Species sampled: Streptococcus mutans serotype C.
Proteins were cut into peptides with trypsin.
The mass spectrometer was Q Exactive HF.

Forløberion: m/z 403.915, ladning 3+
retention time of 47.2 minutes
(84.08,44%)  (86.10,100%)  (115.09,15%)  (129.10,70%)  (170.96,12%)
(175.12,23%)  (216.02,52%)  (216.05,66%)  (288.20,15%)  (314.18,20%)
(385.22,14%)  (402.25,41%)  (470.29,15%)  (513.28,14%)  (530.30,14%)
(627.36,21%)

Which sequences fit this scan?
LKLIDPQNIR
Conf.: 98%

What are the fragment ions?
mz,ion
175.12,y1
288.20,y2
402.25,y3
530.30,y4
627.36,y5
314.18,y5^2
385.22,y3-NH3
513.28,y4-NH3
84.08,Imm-K-NH3
86.10,Imm-L/I

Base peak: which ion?
The ion Imm-L/I gives the peak at m/z 86.10; it corresponds to the immonium ion of leucine or isoleucine.

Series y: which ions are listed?
y1, y2, y3, y4 and y5.

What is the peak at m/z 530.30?
The peak at m/z 530.30 belongs to y4, i.e. the last 4 residues (QNIR), charge 1+.

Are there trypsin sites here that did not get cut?
1 skipped, after K2.